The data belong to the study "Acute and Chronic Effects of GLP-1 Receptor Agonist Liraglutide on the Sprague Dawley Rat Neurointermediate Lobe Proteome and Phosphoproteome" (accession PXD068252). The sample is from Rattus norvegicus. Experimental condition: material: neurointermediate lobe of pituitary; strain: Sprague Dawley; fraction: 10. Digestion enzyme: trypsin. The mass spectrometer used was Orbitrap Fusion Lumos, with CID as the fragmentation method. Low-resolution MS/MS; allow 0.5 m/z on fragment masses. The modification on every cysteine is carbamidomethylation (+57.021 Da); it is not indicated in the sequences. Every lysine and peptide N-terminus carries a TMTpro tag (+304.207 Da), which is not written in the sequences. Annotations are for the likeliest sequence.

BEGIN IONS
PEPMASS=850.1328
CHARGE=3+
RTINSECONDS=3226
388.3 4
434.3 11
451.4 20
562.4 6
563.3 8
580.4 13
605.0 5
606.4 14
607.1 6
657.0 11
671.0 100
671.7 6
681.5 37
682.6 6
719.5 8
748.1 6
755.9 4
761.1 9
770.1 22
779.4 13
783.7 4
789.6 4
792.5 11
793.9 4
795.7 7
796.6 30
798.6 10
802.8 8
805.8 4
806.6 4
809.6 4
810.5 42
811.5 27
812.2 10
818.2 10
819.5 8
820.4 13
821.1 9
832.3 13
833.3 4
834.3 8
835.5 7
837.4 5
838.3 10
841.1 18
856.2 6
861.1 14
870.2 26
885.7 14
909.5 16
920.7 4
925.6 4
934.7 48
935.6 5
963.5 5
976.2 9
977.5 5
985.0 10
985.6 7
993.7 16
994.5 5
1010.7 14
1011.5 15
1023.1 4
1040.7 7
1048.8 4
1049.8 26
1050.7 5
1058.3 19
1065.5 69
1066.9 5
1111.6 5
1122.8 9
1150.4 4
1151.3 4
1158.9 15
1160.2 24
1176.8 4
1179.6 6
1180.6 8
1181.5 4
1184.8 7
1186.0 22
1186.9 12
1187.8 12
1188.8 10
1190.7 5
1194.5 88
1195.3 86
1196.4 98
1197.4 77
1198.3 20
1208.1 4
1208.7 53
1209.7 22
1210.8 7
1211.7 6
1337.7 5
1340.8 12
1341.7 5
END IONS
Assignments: [(451.4, "y1"), (580.4, "y2"), (681.5, "y3"), (810.5, "y4"), (909.5, "y5"), (1010.7, "y6"), (1111.6, "y7"), (1208.7, "y8"), (605.0, "y8^2+"), (1337.7, "y9"), (885.7, "y10^2+"), (1058.3, "y13^2+"), (434.3, "b1"), (563.3, "b2"), (779.4, "b4"), (606.4, "b5^2+"), (1340.8, "b6"), (671.0, "b6^2+"), (719.5, "b7^2+"), (770.1, "b8^2+"), (820.4, "b9^2+"), (870.2, "b10^2+"), (934.7, "b11^2+"), (1049.8, "b13^2+"), (562.4, "y2-H2O"), (792.5, "y4-H2O"), (761.1, "b8-H2O^2+"), (861.1, "b10-H2O^2+"), (976.2, "b12-H2O^2+"), (993.7, "y12^2+ or y6-NH3"), (682.6, "y3 iso1"), (811.5, "y4 iso1"), (1209.7, "y8 iso1"), (1341.7, "b6 iso1")]
Potential peptides:
- EESEKEPTTVETEK, probability 99%
Error: +1.1 ppm; Intensity explained: 42%; Bonds covered: 12 of 13; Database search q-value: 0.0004; Species: Rattus norvegicus; Residues whose order the peaks leave open: S3-E4